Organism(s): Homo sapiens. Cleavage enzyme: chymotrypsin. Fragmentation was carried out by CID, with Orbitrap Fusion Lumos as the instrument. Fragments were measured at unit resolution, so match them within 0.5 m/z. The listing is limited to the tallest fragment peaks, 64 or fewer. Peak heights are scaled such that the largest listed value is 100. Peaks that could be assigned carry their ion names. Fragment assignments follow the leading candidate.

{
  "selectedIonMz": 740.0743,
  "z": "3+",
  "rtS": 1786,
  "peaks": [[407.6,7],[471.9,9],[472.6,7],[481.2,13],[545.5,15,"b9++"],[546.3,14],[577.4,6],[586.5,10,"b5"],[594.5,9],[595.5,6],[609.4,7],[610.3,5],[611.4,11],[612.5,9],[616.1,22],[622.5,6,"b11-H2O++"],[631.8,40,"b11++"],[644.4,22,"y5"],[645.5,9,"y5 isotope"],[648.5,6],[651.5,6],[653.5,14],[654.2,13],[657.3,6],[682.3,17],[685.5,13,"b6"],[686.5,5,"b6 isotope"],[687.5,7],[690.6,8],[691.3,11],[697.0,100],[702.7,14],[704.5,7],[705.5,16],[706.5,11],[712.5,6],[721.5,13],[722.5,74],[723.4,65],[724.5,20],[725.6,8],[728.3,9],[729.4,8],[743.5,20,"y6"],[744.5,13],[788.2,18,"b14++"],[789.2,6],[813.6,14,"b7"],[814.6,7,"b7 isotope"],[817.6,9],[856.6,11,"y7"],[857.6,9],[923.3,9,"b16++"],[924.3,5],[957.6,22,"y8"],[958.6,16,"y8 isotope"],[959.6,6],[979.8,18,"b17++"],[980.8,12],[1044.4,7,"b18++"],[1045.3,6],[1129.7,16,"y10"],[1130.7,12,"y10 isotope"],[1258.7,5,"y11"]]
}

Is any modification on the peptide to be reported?
No reportable modification.

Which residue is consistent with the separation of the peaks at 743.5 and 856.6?
Observed difference: 113.1. Matching residue: leucine or isoleucine (L/I). Residue mass: 113.1.

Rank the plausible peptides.
#1 KTRAEVKFEGDTLVNRIEL | high, 99%

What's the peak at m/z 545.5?
Peak m/z 545.5 -> b9++: the first 9 residues (KTRAEVKFE), charge 2+.

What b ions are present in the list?
b5, b6, b7, b9, b11, b14, b16, b17 and b18.